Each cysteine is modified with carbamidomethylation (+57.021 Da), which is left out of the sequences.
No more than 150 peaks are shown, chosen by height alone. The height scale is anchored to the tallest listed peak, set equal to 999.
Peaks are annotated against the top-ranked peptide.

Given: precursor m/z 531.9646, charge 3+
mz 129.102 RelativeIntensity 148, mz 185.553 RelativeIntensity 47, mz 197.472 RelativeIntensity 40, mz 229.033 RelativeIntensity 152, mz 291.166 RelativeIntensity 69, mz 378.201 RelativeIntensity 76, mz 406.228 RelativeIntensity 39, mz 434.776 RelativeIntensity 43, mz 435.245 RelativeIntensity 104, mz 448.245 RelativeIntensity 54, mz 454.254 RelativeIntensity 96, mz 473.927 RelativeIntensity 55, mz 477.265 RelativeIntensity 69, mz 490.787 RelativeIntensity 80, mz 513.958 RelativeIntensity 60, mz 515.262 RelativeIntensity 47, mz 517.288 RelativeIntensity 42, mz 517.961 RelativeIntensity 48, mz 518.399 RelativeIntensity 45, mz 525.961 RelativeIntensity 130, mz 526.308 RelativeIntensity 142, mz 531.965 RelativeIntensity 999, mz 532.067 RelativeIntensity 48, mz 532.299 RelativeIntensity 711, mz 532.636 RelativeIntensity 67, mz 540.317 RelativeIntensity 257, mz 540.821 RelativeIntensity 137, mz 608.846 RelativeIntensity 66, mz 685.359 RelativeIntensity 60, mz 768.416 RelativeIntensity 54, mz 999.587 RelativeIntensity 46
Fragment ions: y3 +GSK 291.166; y4 +S 378.201; y5 +H 515.262; y7 +AV 685.359; b9²⁺ 490.787; b10²⁺ +V 540.317; b11²⁺ +H 608.846; y1-H2O 129.102; prec-H2O³⁺ 525.961; prec³⁺ 531.965; prec³⁺ M+1 532.299; prec³⁺ M+2 532.636; b10²⁺ M+1 540.821
ID: RPRPTTVTAVHSGSK [90%]
Monoisotopic mass: 1592.8747 Da
Share of listed intensity explained: 71%
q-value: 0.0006
Protein: Calcium/calmodulin-dependent protein kinase type 1D (CAMK1D, Q8IU85)
Neutral mass: 1592.872 Da
Order taken from the database: R1-T8, G13-K15

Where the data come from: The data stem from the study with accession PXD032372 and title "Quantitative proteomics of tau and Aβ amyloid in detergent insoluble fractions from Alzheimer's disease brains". In terms of species, the sample is from Homo sapiens. Protease: trypsin. Fragmentation by HCD; spectra measured on Orbitrap Eclipse.